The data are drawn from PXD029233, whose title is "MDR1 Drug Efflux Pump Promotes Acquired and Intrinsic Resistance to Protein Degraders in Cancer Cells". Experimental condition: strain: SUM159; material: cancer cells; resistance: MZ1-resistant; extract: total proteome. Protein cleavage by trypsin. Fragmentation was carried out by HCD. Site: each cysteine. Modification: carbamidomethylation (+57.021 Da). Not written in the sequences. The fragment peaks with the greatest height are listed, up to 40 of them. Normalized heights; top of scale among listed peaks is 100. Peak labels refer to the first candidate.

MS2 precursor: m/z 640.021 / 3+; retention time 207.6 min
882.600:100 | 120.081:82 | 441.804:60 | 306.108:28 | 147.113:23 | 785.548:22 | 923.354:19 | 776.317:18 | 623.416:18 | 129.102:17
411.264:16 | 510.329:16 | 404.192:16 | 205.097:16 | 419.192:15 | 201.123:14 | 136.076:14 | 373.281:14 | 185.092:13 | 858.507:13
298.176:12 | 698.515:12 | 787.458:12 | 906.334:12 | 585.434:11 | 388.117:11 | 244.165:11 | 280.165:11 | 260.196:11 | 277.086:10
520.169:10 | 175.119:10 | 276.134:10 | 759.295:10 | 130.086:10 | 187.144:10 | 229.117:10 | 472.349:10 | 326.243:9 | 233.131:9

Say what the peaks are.
147.11 y1
260.20 y2
373.28 y3
187.14 y3^2
472.35 y4
585.43 y5
698.52 y6
785.55 y7
882.60 y8
441.80 y8^2
205.10 b2
276.13 b3
404.19 b4
776.32 b7
923.35 b8
129.10 y1-H2O
130.09 y1-NH3
759.30 b7-NH3
906.33 b8-NH3
185.09 internal-PS
201.12 internal-SI
277.09 internal-EM[+15.9949]
280.17 internal-LPS-H2O
298.18 internal-LPS
326.24 internal-ILV
510.33 internal-PSILV
520.17 internal-NEEM[+15.9949]
623.42 internal-PSILVL
120.08 imm. F

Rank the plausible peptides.
FGAQNEEM[+15.9949]LPSILVLLK 0.90